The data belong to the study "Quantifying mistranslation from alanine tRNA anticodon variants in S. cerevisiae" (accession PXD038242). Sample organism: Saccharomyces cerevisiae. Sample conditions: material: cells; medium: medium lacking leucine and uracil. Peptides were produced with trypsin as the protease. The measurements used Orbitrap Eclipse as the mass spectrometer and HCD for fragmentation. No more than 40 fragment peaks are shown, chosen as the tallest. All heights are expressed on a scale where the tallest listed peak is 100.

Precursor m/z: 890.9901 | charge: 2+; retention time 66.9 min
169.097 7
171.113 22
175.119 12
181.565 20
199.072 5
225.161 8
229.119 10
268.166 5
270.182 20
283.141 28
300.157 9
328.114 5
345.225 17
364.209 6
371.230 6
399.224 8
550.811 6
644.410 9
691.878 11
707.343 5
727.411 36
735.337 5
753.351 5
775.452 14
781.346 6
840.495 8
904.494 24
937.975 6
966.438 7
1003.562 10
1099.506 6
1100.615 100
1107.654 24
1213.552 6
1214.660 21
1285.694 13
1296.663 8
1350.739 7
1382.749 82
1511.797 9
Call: VAVEPANPVEMSK[Acetyl]LVR, probability 99%
Elemental formula: C78H133N21O24S; Explained intensity: 68%; Cleavages seen: 11 of 15; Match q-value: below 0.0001; From protein: Ribosome assembly protein 1 (RIA1, P53893); Organism: Saccharomyces cerevisiae; Precursor neutral mass: 1779.966 Da; Order not fixed by the main ion series: V1-A2, S12-V15
Assignments: y1 175.12; y5 644.41; y6 775.45; y7 904.49; y8 1003.56; y9 1100.62; y9++ 550.81; y10 1214.66; y11 1285.69; y12 1382.75; y12++ 691.88; y13 1511.80; b2 171.11; b3 270.18; b4 399.22; a4 371.23; int. PA 169.10; int. VE 229.12; int. PAN 283.14; int. AVE 300.16